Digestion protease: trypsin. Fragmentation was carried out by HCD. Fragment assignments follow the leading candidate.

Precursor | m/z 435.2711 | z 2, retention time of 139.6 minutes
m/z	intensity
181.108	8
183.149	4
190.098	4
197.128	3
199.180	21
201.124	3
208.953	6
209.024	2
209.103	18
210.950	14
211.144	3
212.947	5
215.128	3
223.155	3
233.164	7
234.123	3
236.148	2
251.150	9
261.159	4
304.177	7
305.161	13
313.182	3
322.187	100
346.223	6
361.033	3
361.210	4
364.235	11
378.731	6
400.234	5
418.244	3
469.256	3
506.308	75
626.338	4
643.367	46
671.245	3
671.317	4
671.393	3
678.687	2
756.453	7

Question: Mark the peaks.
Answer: 322.187 is y2 +FR; 506.308 is y4 +AL; 643.367 is y5 +H; 756.453 is y6 +L; 378.731 is y6++; 364.235 is b3 +LLH; 304.177 is y2-H2O; 305.161 is y2-NH3; 418.244 is y3-NH3; 626.338 is y5-NH3; 346.223 is b3-H2O; 199.180 is a2; 181.108 is HA-CO internal; 209.103 is HA internal; 223.155 is LH-CO internal; 233.164 is LF-CO internal; 251.150 is LH internal; 261.159 is LF internal; 469.256 is HALF internal

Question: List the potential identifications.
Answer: LLHALFR
Reliability: 95%